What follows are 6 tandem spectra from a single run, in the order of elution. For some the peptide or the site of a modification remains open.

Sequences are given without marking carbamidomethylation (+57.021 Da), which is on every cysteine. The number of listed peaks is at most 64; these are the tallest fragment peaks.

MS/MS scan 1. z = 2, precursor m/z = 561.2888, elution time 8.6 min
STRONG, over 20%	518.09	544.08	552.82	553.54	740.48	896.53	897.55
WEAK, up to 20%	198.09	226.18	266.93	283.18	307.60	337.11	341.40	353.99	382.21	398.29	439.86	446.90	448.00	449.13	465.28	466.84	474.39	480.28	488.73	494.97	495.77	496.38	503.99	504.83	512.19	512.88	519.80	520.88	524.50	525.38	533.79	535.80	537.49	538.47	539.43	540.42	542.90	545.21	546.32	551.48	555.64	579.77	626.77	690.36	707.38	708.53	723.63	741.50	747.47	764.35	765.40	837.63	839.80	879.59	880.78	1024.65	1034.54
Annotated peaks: 341.40 (y3); 398.29 (y4); 740.48 (y7); 896.53 (y9); 449.13 (y9++); 1024.65 (y10); 512.88 (y10++); 226.18 (b2); 283.18 (b3); 382.21 (b4); 496.38 (b5); 707.38 (b7-NH3); 764.35 (b8-NH3); 198.09 (a2); 741.50 (y7 isotope); 897.55 (y9 isotope)
Peptide matches:
#1 PQGVNNNGPPK 99%
PTMs: none
Theoretical neutral mass: 1120.5625 Da
Precursor mass error: +0.5 ppm
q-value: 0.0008
Order taken from the database: P9-K11

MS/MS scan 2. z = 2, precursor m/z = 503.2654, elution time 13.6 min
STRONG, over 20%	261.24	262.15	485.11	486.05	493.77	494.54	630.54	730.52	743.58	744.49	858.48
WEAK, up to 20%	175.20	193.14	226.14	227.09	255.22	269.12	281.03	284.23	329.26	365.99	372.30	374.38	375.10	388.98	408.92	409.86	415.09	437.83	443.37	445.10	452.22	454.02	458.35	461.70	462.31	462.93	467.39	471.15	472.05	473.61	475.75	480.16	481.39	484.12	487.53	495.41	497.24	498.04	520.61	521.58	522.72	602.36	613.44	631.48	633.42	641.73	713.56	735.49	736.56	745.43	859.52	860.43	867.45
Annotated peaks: 261.24 (y2); 374.38 (y3); 630.54 (y5); 743.58 (y6); 372.30 (y6++); 262.15 (b2); 858.48 (b7); 493.77 (p-H2O++); 859.52 (b7 isotope)
Peptide matches:
#1 TCIQQINK at M+1 98%
PTMs: only the fixed ones
Theoretical neutral mass: 1003.5121 Da
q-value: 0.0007
Order taken from the database: T1-C2

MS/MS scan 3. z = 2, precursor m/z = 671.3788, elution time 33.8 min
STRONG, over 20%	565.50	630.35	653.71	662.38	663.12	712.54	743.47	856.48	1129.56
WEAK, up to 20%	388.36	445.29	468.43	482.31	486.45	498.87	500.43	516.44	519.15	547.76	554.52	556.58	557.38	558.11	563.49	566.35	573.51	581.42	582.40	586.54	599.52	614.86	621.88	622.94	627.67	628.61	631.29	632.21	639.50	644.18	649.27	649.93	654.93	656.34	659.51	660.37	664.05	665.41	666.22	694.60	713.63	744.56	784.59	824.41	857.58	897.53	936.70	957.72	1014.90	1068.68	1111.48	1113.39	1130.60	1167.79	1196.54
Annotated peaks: 388.36 (y3); 516.44 (y4); 573.51 (y5); 630.35 (y6); 743.47 (y7); 856.48 (y8); 957.72 (y9); 1129.56 (y11); 565.50 (y11++); 621.88 (y12++); 486.45 (b5); 599.52 (b6); 712.54 (b7); 1068.68 (b11); 1167.79 (b12); 468.43 (b5-H2O); 581.42 (b6-H2O); 694.60 (b7-H2O); 936.70 (b10-H2O); 556.58 (y11-H2O++ or y5-NH3); 662.38 (p-H2O++); 631.29 (y6 isotope); 713.63 (b7 isotope); 744.56 (y7 isotope); 857.58 (y8 isotope); 1130.60 (y11 isotope)
Peptide matches:
#1 VLN(deam)GTLLGGQNVR 98%
PTMs: deamidation on N3
Theoretical neutral mass: 1340.7412 Da
Precursor mass error: +1.4 ppm
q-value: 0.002
Order taken from the database: N3-G4

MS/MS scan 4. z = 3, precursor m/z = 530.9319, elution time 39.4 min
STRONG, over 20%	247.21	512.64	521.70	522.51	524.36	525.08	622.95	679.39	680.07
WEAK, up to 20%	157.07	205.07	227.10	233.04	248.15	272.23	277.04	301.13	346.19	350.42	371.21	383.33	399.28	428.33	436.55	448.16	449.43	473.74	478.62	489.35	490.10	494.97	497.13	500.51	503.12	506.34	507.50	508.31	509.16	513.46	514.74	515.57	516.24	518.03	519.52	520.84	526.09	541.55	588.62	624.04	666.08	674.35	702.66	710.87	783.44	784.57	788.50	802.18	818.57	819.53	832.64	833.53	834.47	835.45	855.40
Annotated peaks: 855.40 (y7); 428.33 (y7++); 541.55 (y9++); 622.95 (y10++); 679.39 (y11++); 233.04 (b2); 346.19 (b3); 509.16 (b4); 205.07 (a2); 524.36 (p-H2O+++)
Peptide matches:
#1 TMIYPEPGFELHR at M+1 98%
PTMs: none
Theoretical neutral mass: 1588.7708 Da
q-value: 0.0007
Order taken from the database: T1-M2, P5-E6, P7-R13

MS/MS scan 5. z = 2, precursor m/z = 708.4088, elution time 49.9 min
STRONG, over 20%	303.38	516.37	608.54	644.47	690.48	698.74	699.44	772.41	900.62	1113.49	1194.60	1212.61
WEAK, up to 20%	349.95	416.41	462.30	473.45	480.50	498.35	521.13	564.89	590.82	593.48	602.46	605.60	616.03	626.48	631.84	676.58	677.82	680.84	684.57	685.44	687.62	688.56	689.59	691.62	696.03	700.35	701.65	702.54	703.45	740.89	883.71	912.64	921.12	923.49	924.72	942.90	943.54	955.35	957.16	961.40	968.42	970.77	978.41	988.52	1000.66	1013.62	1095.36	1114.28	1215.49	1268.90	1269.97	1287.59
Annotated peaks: 303.38 (y3); 416.41 (y4); 473.45 (y5); 602.46 (y6); 772.41 (y8); 900.62 (y9); 1013.62 (y10); 608.54 (y12++); 516.37 (b5); 644.47 (b6); 701.65 (b7); 943.54 (b9); 1000.66 (b10); 1113.49 (b11); 1212.61 (b12); 498.35 (b5-H2O); 626.48 (b6-H2O); 1194.60 (b12-H2O); 699.44 (p-H2O++)
Peptide matches:
#1 SLTTLQGLEGIVGK 99%
PTMs: none
Theoretical neutral mass: 1414.8031 Da
Precursor mass error: -0.1 ppm
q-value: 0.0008
Order taken from the database: S1-L2, G13-K14

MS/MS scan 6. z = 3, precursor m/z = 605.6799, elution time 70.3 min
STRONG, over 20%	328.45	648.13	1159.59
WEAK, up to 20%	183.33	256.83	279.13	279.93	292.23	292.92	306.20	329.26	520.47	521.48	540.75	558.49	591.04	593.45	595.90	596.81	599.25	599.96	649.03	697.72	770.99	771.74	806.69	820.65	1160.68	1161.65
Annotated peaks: none made
Peptide matches: none found

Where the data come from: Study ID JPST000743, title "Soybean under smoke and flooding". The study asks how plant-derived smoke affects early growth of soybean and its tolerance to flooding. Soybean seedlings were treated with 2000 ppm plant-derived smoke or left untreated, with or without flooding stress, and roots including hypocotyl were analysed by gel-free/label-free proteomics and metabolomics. The proteins had been digested by trypsin. What were the spectra measured on? LTQ Orbitrap. Fragment masses are of low resolution, good to about 0.5 m/z.